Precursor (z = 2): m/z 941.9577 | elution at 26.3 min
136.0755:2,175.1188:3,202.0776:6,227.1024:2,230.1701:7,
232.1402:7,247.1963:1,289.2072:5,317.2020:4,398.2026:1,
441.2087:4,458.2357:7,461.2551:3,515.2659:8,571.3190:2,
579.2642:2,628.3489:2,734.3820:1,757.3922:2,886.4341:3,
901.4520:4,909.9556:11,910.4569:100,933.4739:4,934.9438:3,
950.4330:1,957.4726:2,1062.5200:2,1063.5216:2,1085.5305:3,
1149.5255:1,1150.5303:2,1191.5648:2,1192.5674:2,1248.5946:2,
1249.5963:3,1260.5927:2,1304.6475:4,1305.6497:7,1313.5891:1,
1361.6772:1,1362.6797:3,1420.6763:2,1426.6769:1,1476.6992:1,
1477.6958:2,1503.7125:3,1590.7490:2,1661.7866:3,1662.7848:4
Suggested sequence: [TMT6plex]-SM[Oxidation]DIEEAQYLPEGR
Probability correct: 0.99
Other candidates: none
Mods: a TMT 6/10/11-plex tag on the N-terminus and oxidation on M2
Bond coverage: 10 of 13
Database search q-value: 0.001
Measured neutral mass: 1881.901 Da
Order not fixed by the main ion series: M2-D3, A7-Q8, P11-E12
Fragment annotation: 909.96 [prec-CH4SO++], 515.27 [b3-CH4SO+], 232.14 [y2+], 230.17 [tag ion], 458.24 [y4+], 289.21 [a1+], 441.21 [y4-NH3+], 933.47 [y8+], 317.20 [b1+], 1304.65 [y11+], 175.12 [y1+], 886.43 [b6-CH4SO+], 1085.53 [b8-CH4SO+], 1249.60 [b9-CH4SO+ iso1], 579.26 [b3+], 757.39 [b5-CH4SO+], 136.08 [immonium Y], 1063.52 [y9+ iso1], 957.47 [b7-CH4SO+], 1248.59 [b9-CH4SO+], 571.32 [y5+], 1062.52 [y9+], 628.35 [b4-CH4SO+], 1191.56 [y10+], 1361.68 [b10-CH4SO+], 950.43 [b6+], 1149.53 [b8+], 734.38 [y6+]

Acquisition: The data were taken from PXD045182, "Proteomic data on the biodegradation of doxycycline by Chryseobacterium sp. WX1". organism=Chryseobacterium sp. P567. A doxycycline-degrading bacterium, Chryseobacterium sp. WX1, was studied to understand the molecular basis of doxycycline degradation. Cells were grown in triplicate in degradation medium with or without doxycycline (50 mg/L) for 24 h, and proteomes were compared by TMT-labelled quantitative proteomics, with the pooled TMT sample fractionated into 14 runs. Sample details: strain: WX1; material: cells; time: 24 h; medium: doxycycline degradation medium. Digestion protease: trypsin. The instrument was Orbitrap Exploris 480, and the fragmentation method was HCD.